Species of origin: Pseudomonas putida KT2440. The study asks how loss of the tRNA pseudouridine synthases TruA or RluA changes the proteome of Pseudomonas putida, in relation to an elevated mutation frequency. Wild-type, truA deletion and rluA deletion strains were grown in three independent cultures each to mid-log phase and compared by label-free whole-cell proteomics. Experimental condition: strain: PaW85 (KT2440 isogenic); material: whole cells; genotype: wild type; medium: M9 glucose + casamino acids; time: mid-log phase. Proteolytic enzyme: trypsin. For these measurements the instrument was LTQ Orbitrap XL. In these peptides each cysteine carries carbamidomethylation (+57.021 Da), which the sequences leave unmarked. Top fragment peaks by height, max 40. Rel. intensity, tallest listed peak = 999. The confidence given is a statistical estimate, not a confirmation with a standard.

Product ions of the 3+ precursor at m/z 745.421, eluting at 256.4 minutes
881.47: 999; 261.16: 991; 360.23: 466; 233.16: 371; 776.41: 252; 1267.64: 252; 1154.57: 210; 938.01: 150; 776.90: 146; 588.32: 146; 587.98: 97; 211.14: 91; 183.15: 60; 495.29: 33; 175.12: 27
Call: LFVLPLGQVIDEYTKTELR [0.90]
PTMs: none | Elemental formula: C104H168N24O30 | Monoisotopic mass: 2233.2358 Da | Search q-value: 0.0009 | From protein: Uncharacterized protein (PP_0149, Q88RI0) | Location: 353-371 | Species: Pseudomonas putida | Measured neutral mass: 2233.241 Da
Peak identities: 175.12 y1+ | 1154.57 y9+ | 1267.64 y10+ | 776.41 y13++ | 881.47 y15++ | 938.01 y16++ | 261.16 b2+ | 360.23 b3+ | 233.16 a2+ | 183.15 internal LP-CO | 211.14 internal LP | 495.29 internal PLGQV